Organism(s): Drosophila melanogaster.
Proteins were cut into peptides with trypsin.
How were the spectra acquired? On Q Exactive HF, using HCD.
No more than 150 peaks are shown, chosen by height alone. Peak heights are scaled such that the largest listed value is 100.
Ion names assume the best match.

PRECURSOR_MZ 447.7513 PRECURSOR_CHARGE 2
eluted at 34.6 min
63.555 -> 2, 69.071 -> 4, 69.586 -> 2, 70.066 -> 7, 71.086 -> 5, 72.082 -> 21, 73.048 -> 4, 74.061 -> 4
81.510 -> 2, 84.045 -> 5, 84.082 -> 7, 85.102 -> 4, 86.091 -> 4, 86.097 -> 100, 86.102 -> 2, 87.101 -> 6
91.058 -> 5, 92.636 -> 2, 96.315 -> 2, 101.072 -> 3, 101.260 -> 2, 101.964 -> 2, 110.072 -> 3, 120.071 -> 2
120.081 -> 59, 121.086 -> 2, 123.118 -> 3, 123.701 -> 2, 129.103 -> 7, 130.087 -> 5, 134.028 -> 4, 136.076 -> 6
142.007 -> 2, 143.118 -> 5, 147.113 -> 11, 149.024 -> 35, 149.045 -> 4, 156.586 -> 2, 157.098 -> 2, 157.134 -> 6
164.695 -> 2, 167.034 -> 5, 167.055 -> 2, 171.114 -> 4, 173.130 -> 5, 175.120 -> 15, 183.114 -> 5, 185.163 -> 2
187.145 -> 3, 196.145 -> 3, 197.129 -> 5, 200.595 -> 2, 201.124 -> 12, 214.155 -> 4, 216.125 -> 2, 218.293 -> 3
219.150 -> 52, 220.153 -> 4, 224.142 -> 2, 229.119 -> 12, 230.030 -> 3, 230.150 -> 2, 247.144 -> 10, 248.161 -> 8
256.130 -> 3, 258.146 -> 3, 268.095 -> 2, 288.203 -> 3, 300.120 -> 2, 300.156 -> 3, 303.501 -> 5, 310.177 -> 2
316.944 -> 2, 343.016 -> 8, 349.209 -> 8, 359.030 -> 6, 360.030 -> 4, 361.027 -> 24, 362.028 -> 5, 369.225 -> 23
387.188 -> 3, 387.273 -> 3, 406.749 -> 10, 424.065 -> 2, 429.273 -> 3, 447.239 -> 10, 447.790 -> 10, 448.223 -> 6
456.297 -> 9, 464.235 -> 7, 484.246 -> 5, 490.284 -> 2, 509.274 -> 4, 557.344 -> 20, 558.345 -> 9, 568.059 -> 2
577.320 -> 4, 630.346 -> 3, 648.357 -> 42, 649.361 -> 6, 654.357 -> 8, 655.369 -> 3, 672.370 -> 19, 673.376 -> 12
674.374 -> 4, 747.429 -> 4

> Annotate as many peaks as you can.
147.113 [y1 +K], 248.161 [y2 +T], 349.209 [y3 +T], 464.235 [y4 +D], 577.320 [y5 +L], 648.357 [y6 +A], 747.429 [y7 +V], 247.144 [b2 +FV], 129.103 [y1-H2O], 130.087 [y1-NH3], 230.150 [y2-H2O], 630.346 [y6-H2O], 219.150 [a2], 143.118 [internal VA-CO], 171.114 [internal VA], 201.124 [internal LD-CO], 229.119 [internal LD], 300.156 [internal ALD], 72.082 [immonium V], 74.061 [immonium T], 84.082 [immonium K-NH3], 86.097 [immonium L/I], 120.081 [immonium F], 87.101 [immonium L/I iso1], 121.086 [immonium F iso1], 220.153 [a2 iso1], 649.361 [y6 iso1]

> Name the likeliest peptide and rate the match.
FVALDTTK 0.99

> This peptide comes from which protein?
RE21095p (GstE6, Q7JZM3), residues 183 to 190.